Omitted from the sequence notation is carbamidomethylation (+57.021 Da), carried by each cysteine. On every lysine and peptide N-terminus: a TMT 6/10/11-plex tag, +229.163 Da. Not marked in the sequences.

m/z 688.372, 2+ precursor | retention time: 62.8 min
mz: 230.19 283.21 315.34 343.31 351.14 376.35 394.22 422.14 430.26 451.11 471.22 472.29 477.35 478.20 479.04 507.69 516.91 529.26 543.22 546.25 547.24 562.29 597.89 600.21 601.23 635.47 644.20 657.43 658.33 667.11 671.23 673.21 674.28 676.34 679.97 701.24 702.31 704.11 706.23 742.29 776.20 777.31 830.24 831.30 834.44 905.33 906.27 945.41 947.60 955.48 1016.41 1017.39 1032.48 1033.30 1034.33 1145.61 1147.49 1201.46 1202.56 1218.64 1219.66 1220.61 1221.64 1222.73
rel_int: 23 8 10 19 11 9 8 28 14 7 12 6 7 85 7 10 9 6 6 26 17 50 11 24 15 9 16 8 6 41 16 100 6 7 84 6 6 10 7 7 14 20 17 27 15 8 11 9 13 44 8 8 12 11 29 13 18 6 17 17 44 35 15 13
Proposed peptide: LQETENSLGR
Assignment confidence: high
Monoisotopic mass: 1374.7306 Da; Bonds covered: 6 of 9; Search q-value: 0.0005; From protein: Uncharacterized protein (PAPYR_5296, A0ABQ8UHS0); Residues: 1145-1154; Organism: Paratrimastix pyriformis; Residues whose order the peaks leave open: N6-G9
Assigned peaks:
* 546.25 = y5
* 600.21 = b3
* 343.31 = b1
* 830.24 = b5
* 776.20 = y7
* 471.22 = b2
* 315.34 = a1
* 905.33 = y8
* 1016.41 = y9-NH3
* 1201.46 = b9
* 701.24 = b4
* 529.26 = y5-NH3

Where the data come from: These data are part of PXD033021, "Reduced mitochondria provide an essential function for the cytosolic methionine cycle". Taxon: Paratrimastix pyriformis. Conditions of this sample: material: cells; tmt channels: differential centrifugation subcellular fractions (LOPIT). Digestion was done with trypsin. The mass spectrometer used was Orbitrap Fusion, with CID as the fragmentation method. Fragment tolerance: 0.5 m/z.